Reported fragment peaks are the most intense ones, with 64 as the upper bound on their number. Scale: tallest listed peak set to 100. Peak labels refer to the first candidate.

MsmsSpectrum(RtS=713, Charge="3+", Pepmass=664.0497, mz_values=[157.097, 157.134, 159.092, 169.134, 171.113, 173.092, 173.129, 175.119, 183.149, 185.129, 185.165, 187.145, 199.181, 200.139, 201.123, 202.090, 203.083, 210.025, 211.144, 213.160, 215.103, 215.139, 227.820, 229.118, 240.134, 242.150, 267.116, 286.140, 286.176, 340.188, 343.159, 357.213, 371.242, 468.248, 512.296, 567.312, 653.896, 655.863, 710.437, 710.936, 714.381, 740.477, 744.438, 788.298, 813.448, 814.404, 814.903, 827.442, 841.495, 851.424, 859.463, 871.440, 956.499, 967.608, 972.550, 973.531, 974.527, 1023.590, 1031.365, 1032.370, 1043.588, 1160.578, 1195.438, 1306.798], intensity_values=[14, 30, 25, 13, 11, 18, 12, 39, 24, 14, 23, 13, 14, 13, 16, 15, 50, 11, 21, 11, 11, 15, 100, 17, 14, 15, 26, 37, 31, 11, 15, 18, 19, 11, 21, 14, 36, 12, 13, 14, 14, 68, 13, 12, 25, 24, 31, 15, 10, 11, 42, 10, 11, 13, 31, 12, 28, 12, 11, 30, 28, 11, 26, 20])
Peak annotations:
175.119	y1
740.477	y6
967.608	y8
653.896	y11 2+
710.437	y12 2+
286.140	b3
343.159	b4
710.936	y12 2+ M+1
Best match: GDLGVELPLEQVPIVQKR (prob. 90%)
Modified residues: none | Precursor error: +0.7 ppm | Share of listed intensity explained: 17% | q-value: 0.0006 | Measured neutral mass: 1989.127 Da
Another precursor seems to contribute: TALAIDTIINQR/2 at m/z 664.88, with b2 173.092, b3 286.176, b4 357.213, y6 744.438, y7 859.463, y8 972.550, y9 1043.588

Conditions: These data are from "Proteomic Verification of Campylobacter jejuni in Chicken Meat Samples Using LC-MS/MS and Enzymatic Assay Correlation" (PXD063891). Proteolysis was carried out with trypsin. Instrument used: Orbitrap Exploris 240.